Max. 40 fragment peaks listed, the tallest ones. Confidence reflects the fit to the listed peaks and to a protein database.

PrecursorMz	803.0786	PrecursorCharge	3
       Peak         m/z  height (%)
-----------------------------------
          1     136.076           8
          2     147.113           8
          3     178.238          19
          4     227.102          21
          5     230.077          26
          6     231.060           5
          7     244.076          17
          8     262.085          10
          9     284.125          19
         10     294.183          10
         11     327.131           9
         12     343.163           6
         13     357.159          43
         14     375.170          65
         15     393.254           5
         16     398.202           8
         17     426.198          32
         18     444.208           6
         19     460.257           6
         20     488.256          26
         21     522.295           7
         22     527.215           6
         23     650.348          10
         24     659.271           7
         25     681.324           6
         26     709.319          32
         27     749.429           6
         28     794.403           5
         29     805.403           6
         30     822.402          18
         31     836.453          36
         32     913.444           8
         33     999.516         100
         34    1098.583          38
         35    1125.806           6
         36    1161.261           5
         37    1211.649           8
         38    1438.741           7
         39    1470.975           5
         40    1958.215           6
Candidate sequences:
* C[+57.0215]TLIPGDGVGPELVYSVQEVFK: 99%
Modified residues: carbamidomethylation on C1
Calculated monoisotopic mass: 2406.2141 Da
Measured neutral mass: 2406.214 Da
Order not shown by the fragments: C1-T2, P5-V9, G10-E12
Fragment assignments: 136.076 is immonium Y | 147.113 is y1 | 227.102 is PE internal | 230.077 is GDG internal | 244.076 is b2-H2O | 262.085 is b2 | 284.125 is GPE internal | 294.183 is y2 | 327.131 is PGDG internal | 357.159 is b3-H2O | 375.170 is b3 | 393.254 is y3 | 426.198 is PGDGV internal | 444.208 is SVQE internal | 460.257 is a4 | 488.256 is b4 | 522.295 is y4 | 650.348 is y5 | 749.429 is y6 | 836.453 is y7 | 913.444 is b9 | 999.516 is y8 | 1098.583 is y9 | 1211.649 is y10

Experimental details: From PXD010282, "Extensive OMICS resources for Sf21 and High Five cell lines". The study covers Spodoptera frugiperda and Trichoplusia ni. Proteins were cut into peptides with trypsin. Peaks come from MaxQuant's processed lists, in which most multiply charged fragments are given as 1+.